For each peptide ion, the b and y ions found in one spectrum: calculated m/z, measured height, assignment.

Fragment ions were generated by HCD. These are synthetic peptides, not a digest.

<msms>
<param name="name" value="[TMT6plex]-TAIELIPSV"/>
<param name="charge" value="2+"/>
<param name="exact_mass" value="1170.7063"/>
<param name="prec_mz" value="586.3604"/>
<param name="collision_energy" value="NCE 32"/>
<mz_array>118.0863 205.1183 302.1711 331.2179 402.2550 415.2551 515.3391 644.3817 757.4657 870.5498</mz_array>
<intensity_array>0.01 0.16 1.00 0.02 0.04 0.01 0.07 0.40 0.86 0.53</intensity_array>
<ann>"y1" "y2" "y3" "b1" "b2" "y4" "b3" "b4" "b5" "b6"</ann>
</msms>

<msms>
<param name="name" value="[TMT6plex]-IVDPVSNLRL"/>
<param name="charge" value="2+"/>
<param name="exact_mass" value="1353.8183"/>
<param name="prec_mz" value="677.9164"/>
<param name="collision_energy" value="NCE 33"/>
<mz_array>132.1019 288.2030 343.2543 401.2871 442.3227 515.3300 557.3496 602.3621 612.3691 654.4024 753.4708 798.4832 840.5028 913.5101 954.5458 1012.5786 1067.6299</mz_array>
<intensity_array>0.01 0.01 0.22 0.01 0.09 0.01 1.00 0.01 0.11 0.03 0.06 0.76 0.02 0.04 0.03 0.08 0.01</intensity_array>
<ann>"y1" "y2" "b1" "y3" "b2" "y4" "b3" "y5" "b9++" "b4" "b5" "y7" "b6" "y8" "b7" "y9" "b8"</ann>
</msms>

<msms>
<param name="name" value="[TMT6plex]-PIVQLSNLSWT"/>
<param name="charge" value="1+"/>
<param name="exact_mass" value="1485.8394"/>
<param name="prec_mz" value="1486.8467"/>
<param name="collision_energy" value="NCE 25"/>
<mz_array>440.3070 539.3754 667.4340 780.5181 820.4199 867.5501 948.4785 981.5930 1047.5470 1094.6771 1181.7091 1367.7885</mz_array>
<intensity_array>0.20 0.34 0.42 0.56 0.01 0.29 0.03 0.41 0.02 1.00 0.69 0.29</intensity_array>
<ann>"b2" "b3" "b4" "b5" "y7" "b6" "y8" "b7" "y9" "b8" "b9" "b10"</ann>
</msms>

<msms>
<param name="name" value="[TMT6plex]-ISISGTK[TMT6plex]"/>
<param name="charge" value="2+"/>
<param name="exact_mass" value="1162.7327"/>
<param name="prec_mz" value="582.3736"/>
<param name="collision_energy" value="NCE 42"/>
<mz_array>343.2543 376.2757 430.2863 477.3234 534.3448 543.3704 621.3769 630.4024 687.4238 734.4610 788.4716 821.4930</mz_array>
<intensity_array>0.51 1.00 0.58 0.18 0.30 0.21 0.43 0.15 0.11 0.09 0.07 0.43</intensity_array>
<ann>"b1" "y1" "b2" "y2" "y3" "b3" "y4" "b4" "b5" "y5" "b6" "y6"</ann>
</msms>

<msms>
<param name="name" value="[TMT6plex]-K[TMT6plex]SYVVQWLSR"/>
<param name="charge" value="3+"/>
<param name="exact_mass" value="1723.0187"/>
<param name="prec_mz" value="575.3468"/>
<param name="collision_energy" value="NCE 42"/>
<mz_array>175.1190 262.1510 294.2177 337.7337 375.2350 419.2654 468.7996 518.3338 561.3143 582.3631 587.4281 674.4601 675.4027 689.3729 775.4608 788.4413 837.5234 887.5098 936.5919 1035.6603 1050.5731 1137.6051 1163.7189</mz_array>
<intensity_array>0.58 0.14 0.14 0.24 0.09 0.74 0.74 0.69 0.22 1.00 0.05 0.06 0.09 0.19 0.07 0.25 0.07 0.14 0.08 0.09 0.05 0.15 0.05</intensity_array>
<ann>"y1" "y2" "b1++" "b2++" "y3" "b3++" "b4++" "b5++" "y4" "b6++" "b1" "b2" "b7++" "y5" "b9++" "y6" "b3" "y7" "b4" "b5" "y8" "y9" "b6"</ann>
</msms>

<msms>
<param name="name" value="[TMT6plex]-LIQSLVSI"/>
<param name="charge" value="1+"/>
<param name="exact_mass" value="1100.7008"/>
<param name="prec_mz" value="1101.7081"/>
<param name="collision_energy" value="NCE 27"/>
<mz_array>343.2543 456.3383 584.3969 646.3770 671.4290 759.4611 784.5130 883.5814 970.6135</mz_array>
<intensity_array>0.14 0.28 0.30 0.01 0.26 0.01 0.62 1.00 0.33</intensity_array>
<ann>"b1" "b2" "b3" "y6" "b4" "y7" "b5" "b6" "b7"</ann>
</msms>

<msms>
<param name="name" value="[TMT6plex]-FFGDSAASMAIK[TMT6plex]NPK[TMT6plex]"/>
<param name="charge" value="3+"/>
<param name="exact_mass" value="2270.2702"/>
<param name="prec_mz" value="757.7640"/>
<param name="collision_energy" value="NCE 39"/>
<mz_array>376.2757 377.2386 472.8183 473.3285 524.3070 529.3604 564.8789 581.3285 587.3714 630.3991 673.9152 696.3555 709.4337 744.9523 783.3875 842.9603 845.9818 854.4246 874.4925 899.9818 925.4617 944.6293 948.0267 1012.4937 1128.7505 1143.5342 1214.5713 1259.7910 1327.6554 1346.8230</mz_array>
<intensity_array>0.33 0.44 0.12 1.00 0.14 0.10 0.06 0.05 0.25 0.04 0.03 0.34 0.04 0.01 0.11 0.06 0.02 0.10 0.06 0.05 0.08 0.08 0.03 0.08 0.04 0.03 0.06 0.01 0.03 0.02</intensity_array>
<ann>"y1" "b1" "y4++" "y2" "b2" "y5++" "y6++" "b3" "y3" "y7++" "y8++" "b4" "y9++" "y10++" "b5" "b12++" "y12++" "b6" "y13++" "b13++" "b7" "y4" "y14++" "b8" "y6" "b9" "b10" "y7" "b11" "y8"</ann>
</msms>

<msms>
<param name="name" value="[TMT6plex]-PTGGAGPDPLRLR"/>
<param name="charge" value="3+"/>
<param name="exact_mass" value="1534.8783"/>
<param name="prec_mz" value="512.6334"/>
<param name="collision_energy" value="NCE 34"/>
<mz_array>175.1190 288.2030 327.7241 428.2707 485.2921 542.3136 613.3507 624.8485 670.3721 681.3906 882.4518</mz_array>
<intensity_array>0.05 0.01 1.00 0.02 0.01 0.05 0.05 0.02 0.07 0.02 0.23</intensity_array>
<ann>"y1" "y2" "y5++" "b2" "b3" "b4" "b5" "b11++" "b6" "b12++" "b8"</ann>
</msms>

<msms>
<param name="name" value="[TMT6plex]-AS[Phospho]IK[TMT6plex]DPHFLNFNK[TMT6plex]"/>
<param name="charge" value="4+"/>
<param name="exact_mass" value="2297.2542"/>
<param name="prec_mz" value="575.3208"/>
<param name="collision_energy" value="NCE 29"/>
<mz_array>376.2757 429.9003 478.9231 490.3187 506.2949 516.6177 527.2910 554.6321 603.6549 623.3507 637.3871 641.6692 644.3467 717.8810 751.4300 864.5141 1011.5825</mz_array>
<intensity_array>0.05 0.10 0.09 0.10 0.01 0.06 1.00 0.07 0.03 0.53 0.08 0.01 0.06 0.01 0.12 0.06 0.05</intensity_array>
<ann>"y1" "b7+++" "b8+++" "y2" "y6++" "b9+++" "b5++" "b10+++" "b11+++" "y8++" "y3" "b12+++" "b7++" "b8++" "y4" "y5" "y6"</ann>
</msms>

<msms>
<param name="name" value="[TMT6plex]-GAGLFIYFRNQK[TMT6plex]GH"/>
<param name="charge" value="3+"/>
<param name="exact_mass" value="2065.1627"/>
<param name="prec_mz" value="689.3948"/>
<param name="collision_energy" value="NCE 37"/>
<mz_array>120.0811 156.0768 213.0982 287.1917 358.2288 406.7325 415.2502 528.3343 570.3561 627.8635 639.8489 675.4027 684.8849 696.3909 698.4147 748.9142 769.9251 788.4868 812.4576 826.4672 854.9779 890.4965 951.5501 968.5587 1098.6185 1115.6272 1278.6904</mz_array>
<intensity_array>0.13 1.00 0.08 0.06 0.07 0.02 0.10 0.22 0.07 0.06 0.03 0.44 0.01 0.03 0.04 0.02 0.04 0.22 0.10 0.03 0.05 0.02 0.12 0.03 0.05 0.02 0.03</intensity_array>
<ann>"imm F" "y1" "y2" "b1" "b2" "y5++" "b3" "b4" "y3" "b9++" "y8++" "b5" "b10++" "y9++" "y4" "b11++" "y10++" "b6" "y5" "y11++" "y12++" "y13++" "b7" "y6" "b8" "y7" "y8"</ann>
</msms>

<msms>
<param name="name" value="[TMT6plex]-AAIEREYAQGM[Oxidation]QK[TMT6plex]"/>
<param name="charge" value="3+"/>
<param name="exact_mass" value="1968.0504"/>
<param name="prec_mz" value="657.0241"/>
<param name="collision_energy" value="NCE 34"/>
<mz_array>252.6708 301.2073 372.2444 376.2757 385.7397 450.2610 485.3285 504.3343 531.7927 567.3113 614.3711 631.3406 659.8513 708.3912 733.3690 770.4722 834.9325 836.4498 907.4869 1133.6152</mz_array>
<intensity_array>0.05 0.55 0.52 0.79 0.39 0.43 0.55 0.85 0.15 0.20 0.61 0.63 0.32 0.28 0.07 0.09 0.13 0.08 1.00 0.06</intensity_array>
<ann>"y2++" "b1" "b2" "y1" "b5++" "b6++" "b3" "y2" "b7++" "b8++" "b4" "b9++" "b10++" "y4" "b11++" "b5" "y12++" "y5" "y6" "b8"</ann>
</msms>

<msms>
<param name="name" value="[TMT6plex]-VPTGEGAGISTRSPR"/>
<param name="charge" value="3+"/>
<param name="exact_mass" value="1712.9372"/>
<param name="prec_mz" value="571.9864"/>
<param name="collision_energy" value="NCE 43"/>
<mz_array>175.1190 258.1561 272.1717 308.6799 329.2386 352.1959 359.2037 408.7379 426.2914 437.2487 472.7672 501.2780 515.3049 527.3391 565.7993 584.3605 594.3100 616.3525 644.8339 693.3602 703.3846 713.4031 770.4246 816.4686 841.4617 873.4901 898.4832 1001.5486 1187.6127</mz_array>
<intensity_array>0.31 0.03 0.20 0.04 1.00 0.03 0.21 0.03 0.02 0.05 0.03 0.34 0.03 0.13 0.03 0.25 0.10 0.02 0.17 0.80 0.06 0.09 0.21 0.01 0.04 0.03 0.12 0.02 0.02</intensity_array>
<ann>"y1" "y4++" "y2" "y5++" "b1" "y6++" "y3" "y7++" "b2" "y8++" "y9++" "y10++" "y4" "b3" "y11++" "b4" "y12++" "y5" "y13++" "y14++" "y6" "b5" "b6" "y7" "b7" "y8" "b8" "y10" "y12"</ann>
</msms>

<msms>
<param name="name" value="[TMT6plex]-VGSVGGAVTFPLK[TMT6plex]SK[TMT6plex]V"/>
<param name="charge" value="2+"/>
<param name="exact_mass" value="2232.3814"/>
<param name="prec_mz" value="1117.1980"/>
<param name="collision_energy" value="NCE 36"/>
<mz_array>329.2386 386.2601 473.2921 475.3441 562.3762 572.3605 629.3820 686.4034 689.4471 738.9813 757.4406 803.0106 831.5214 836.5135 856.5090 880.0295 881.0555 919.6341 924.5716 953.0823 957.5566 1032.7181 1058.6584 1104.6251 1129.7709 1276.8394 1314.7620 1377.8870 1476.9554 1547.9926 1605.0140 1662.0354 1672.0198 1761.1039 1905.1573</mz_array>
<intensity_array>0.50 0.27 0.65 0.13 0.31 0.41 0.22 0.24 0.08 0.03 0.58 0.02 0.08 0.19 0.50 0.06 0.02 0.21 0.03 0.14 0.37 0.05 0.21 0.29 1.00 0.25 0.06 0.32 0.09 0.05 0.06 0.16 0.04 0.06 0.06</intensity_array>
<ann>"b1" "b2" "b3" "y2" "y3" "b4" "b5" "b6" "y8++" "y9++" "b7" "y11++" "y12++" "b13++" "b8" "b14++" "y13++" "y4" "y14++" "y15++" "b9" "y5" "b15++" "b10" "y6" "y7" "b12" "y8" "y9" "y10" "y11" "y12" "b13" "y13" "y15"</ann>
</msms>

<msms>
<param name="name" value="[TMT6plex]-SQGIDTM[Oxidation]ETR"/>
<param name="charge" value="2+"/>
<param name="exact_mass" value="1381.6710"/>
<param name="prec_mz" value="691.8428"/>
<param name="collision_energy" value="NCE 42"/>
<mz_array>175.1190 276.1666 317.2022 405.2092 445.2608 502.2823 615.3663 653.2923 730.3933 831.4410</mz_array>
<intensity_array>0.74 0.72 0.38 0.15 0.29 0.39 0.33 0.08 1.00 0.31</intensity_array>
<ann>"y1" "y2" "b1" "y3" "b2" "b3" "b4" "y5" "b5" "b6"</ann>
</msms>